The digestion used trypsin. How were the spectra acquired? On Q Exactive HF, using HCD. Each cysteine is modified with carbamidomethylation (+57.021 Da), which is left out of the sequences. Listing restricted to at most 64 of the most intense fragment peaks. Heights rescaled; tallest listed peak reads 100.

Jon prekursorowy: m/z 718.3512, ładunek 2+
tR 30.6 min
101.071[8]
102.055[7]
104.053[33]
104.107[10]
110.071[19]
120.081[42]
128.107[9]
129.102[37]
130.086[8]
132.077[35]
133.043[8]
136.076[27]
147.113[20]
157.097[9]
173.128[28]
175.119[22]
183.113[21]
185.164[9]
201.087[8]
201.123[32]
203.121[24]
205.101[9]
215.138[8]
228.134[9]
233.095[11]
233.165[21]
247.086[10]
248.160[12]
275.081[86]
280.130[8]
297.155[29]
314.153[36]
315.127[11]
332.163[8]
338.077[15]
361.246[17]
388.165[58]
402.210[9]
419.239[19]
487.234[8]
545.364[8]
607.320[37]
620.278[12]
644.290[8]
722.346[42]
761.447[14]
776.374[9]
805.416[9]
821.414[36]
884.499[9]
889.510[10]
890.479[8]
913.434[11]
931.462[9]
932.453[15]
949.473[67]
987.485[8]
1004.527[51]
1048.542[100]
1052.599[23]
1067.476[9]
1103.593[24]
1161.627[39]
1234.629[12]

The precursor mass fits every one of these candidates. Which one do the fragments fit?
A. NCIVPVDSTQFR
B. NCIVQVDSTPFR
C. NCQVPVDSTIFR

Answer: B, NCIVQVDSTPFR. Matched b and y ions by option: 7 for A, 11 for B and 3 for C.

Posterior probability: 99%
Fragment annotation:
m/z 101.071: imm Q
m/z 120.081: imm F
m/z 133.043: imm C(cam)
m/z 175.119: y(1)
m/z 228.134: int. VQ
m/z 247.086: a(2)
m/z 275.081: b(2)
m/z 388.165: b(3)
m/z 402.210: y(3)-NH3
m/z 419.239: y(3)
m/z 487.234: b(4)
m/z 607.320: y(5)
m/z 722.346: y(6)
m/z 821.414: y(7)
m/z 931.462: y(8)-H2O
m/z 932.453: y(8)-NH3
m/z 949.473: y(8)
m/z 1048.542: y(9)
m/z 1161.627: y(10)
Probable co-eluting peptide: VTMVDQTDAILTK [z=2] - y(1) 147.113, b(2) 201.123, y(2) 248.160, b(3) 332.163, y(3) 361.246, y(5) 545.364, y(9) 1004.527, y(10) 1103.593, y(11) 1234.629